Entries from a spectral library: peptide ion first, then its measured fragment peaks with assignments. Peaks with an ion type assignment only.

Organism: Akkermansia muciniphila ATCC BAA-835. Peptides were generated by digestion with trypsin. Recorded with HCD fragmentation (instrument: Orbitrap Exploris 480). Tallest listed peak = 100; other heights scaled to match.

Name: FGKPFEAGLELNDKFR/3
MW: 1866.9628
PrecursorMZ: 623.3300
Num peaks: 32
102.055 17 immonium E
120.081 51 immonium F
171.113 7 GL internal
175.119 17 y1
186.124 47 GK internal
217.134 24 y3-NH3++
245.128 19 PF internal
333.192 9 b3
374.171 21 PFE internal
396.722 11 y6++
445.209 12 PFEA internal
450.284 17 y3
512.598 9 y13+++
546.298 10 y9++
555.300 11 y14+++
565.310 15 y4
581.815 12 y10++
615.310 8 PFEAGL internal
646.334 12 y11++
662.326 12 y5-NH3
679.353 36 y5
719.869 18 y12++
768.397 100 y13++
792.439 42 y6
834.415 23 b8
921.480 36 y7
947.503 11 b9
1034.562 10 y8
1076.543 8 b10
1091.583 29 y9
1162.623 24 y10
1291.668 17 y11
Match confidence: 0.99